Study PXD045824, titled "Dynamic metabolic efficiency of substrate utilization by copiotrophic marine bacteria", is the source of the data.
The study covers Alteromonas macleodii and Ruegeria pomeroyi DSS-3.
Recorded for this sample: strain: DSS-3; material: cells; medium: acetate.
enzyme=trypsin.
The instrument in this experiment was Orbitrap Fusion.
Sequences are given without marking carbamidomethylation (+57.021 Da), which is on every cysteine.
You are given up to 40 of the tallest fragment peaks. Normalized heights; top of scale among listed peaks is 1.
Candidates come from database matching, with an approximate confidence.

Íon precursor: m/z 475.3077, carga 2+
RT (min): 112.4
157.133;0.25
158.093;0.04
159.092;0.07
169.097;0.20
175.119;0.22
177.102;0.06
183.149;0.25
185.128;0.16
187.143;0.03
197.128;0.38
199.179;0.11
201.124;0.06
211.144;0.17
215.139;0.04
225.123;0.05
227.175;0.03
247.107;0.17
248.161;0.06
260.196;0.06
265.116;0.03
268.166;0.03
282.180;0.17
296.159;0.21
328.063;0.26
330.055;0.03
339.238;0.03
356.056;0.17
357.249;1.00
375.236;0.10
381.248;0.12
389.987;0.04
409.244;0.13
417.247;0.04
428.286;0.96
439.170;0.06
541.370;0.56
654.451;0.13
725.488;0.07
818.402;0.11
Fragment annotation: IA-CO internal (157.133), AP internal (169.097), PI-CO internal (183.149), IA internal (185.128), a2 (197.128), LI-CO internal (199.179), PI internal (211.144), b2 (225.123), LI internal (227.175), y2 (260.196), a3 (268.166), IAP internal (282.180), b3 (296.159), y3-H2O (339.238), y3 (357.249), a4 (381.248), b4 (409.244), y4 (428.286), y5 (541.370), y6 (654.451), y7 (725.488)
Interpretation: (pyro)-QIALIAPIK
Estimated probability: 99%
Not ruled out: none close
PTMs: cyclisation to pyroglutamate on the N-terminus
Molecular formula: C46H80N10O11
Theoretical neutral mass: 948.6008 Da
Precursor error: +0.0 ppm
Matched intensity: 76%
Backbone bonds with an ion: 6 of 8
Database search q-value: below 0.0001
Organism: Ruegeria pomeroyi
Residues whose order the peaks leave open: Q1-I2, I8-K9